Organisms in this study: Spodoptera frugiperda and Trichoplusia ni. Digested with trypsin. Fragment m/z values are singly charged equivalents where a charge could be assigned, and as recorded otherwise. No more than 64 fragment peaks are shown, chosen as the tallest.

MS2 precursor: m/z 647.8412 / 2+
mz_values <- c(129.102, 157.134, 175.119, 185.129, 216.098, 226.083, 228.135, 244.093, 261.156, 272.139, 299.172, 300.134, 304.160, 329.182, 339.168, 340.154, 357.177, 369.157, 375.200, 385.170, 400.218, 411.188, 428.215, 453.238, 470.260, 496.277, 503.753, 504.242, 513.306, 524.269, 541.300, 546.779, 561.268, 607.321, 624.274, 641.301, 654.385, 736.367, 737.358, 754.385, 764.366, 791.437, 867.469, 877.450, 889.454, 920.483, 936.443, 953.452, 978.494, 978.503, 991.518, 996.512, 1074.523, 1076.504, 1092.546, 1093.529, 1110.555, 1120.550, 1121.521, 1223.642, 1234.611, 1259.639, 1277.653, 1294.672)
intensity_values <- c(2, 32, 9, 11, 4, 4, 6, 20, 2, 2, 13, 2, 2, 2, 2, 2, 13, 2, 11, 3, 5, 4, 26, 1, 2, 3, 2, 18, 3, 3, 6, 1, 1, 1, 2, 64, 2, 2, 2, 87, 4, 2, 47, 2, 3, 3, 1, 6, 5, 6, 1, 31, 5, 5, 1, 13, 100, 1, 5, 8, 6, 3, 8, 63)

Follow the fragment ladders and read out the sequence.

Charge 2+ and m/z 647.8412 put the neutral mass of the precursor at 1293.668 Da.

For the y series, read from the C-terminus and start from water plus a proton (19.018):
y1 175.119: +156.101 = R
y2 304.160: +129.041 = E
y3 375.200: +71.040 = A
y4 504.242: +129.042 = E
y5 641.301: +137.059 = H
y6 754.385: +113.084 = L/I
y7 867.469: +113.084 = L/I
y8 996.512: +129.043 = E
y9 1110.555: +114.043 = N
y10 1223.642: +113.087 = L/I
From the end of the y ladder to the whole peptide (MH+): 71.03 = A

Reading from the N-terminal end, the b series starts at a proton (1.007):
b2 185.129: +184.122 = tentatively A + L/I, order unknown
b3 299.172: +114.043 = N
b4 428.215: +129.043 = E
b5 541.300: +113.085 = L/I
b6 654.385: +113.085 = L/I
b7 791.437: +137.052 = H
b8 920.483: +129.046 = E
b9 991.518: +71.035 = A
Last b -> MH+ - H2O (whole peptide): 285.15 = tentatively E + R, or V + W, order unknown

Match = AINEILHEAER, mass (calc.) = 1293.668 Da. The masses do not tell L from I, so that choice is not read from the ladders.

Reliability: 99%
Peak annotations:
175.119	y1+ +R
304.160	y2+ +E
375.200	y3+ +A
504.242	y4+ +E
641.301	y5+ +H
754.385	y6+ +L
867.469	y7+ +I
996.512	y8+ +E
1110.555	y9+ +N
1223.642	y10+ +I
185.129	b2+ +AI
299.172	b3+ +N
428.215	b4+ +E
541.300	b5+ +I
654.385	b6+ +L
791.437	b7+ +H
920.483	b8+ +E
991.518	b9+ +A
624.274	y5-NH3+
737.358	y6-NH3+
978.503	y8-H2O+
1092.546	y9-H2O+
1093.529	y9-NH3+
546.779	y9-H2O++
411.188	b4-NH3+
524.269	b5-NH3+
157.134	a2+
400.218	a4+
513.306	a5+
1294.672	p+
216.098	int. NE-CO
226.083	int. NE-H2O
228.135	int. IN
244.093	int. NE
339.168	int. INE-H2O
357.177	int. INE
470.260	int. INEI